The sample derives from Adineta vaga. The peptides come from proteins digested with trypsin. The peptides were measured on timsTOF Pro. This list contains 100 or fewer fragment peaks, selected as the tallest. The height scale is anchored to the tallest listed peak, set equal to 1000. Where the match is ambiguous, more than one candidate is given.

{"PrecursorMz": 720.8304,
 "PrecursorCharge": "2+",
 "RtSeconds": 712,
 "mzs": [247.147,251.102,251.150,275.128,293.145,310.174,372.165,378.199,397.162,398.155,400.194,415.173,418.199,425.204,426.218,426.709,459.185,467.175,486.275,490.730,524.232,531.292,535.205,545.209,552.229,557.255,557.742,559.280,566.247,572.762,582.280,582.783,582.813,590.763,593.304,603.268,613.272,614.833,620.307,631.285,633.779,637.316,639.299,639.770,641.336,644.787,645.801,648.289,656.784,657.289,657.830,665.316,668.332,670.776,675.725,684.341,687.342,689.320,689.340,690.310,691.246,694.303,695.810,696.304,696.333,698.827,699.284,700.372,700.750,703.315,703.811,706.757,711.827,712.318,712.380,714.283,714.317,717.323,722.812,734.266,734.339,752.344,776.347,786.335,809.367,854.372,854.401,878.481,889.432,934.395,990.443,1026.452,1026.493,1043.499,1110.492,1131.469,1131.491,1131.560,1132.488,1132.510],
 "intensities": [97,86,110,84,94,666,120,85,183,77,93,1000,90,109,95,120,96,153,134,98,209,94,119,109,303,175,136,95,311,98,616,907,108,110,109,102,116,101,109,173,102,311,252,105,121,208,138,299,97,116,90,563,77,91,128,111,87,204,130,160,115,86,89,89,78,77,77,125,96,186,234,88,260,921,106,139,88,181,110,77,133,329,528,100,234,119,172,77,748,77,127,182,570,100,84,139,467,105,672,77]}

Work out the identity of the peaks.
* 310.174 = y2 +YK
* 425.204 = y3 +D
* 689.320 = y5 +TY
* 776.347 = y6 +S
* 889.432 = y7 +L
* 1026.493 = y8 +H
* 582.280 = y9++ +H
* 639.299 = y10++ +N
* 415.173 = b3 +YNH
* 552.229 = b4 +H
* 665.316 = b5 +L
* 752.344 = b6 +S
* 1131.491 = b9 +TYD
* 566.247 = b9++
* 293.145 = y2-NH3
* 397.162 = b3-H2O
* 535.205 = b4-NH3
* 648.289 = b5-NH3
* 734.339 = b6-H2O
* 418.199 = b7-H2O++
* 557.742 = b9-NH3++
* 711.827 = precursor-H2O++
* 712.318 = precursor-NH3++
* 251.150 = internal HL
* 467.175 = internal STYD

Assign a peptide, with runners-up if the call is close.
YNHHLSTYDYK
Match probability: 99%

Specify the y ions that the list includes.
y2, y3, y5, y6, y7, y8, y9 and y10.

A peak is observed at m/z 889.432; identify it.
The peak at m/z 889.432 is assigned to y7, which represents the last 7 residues (LSTYDYK), charge 1+.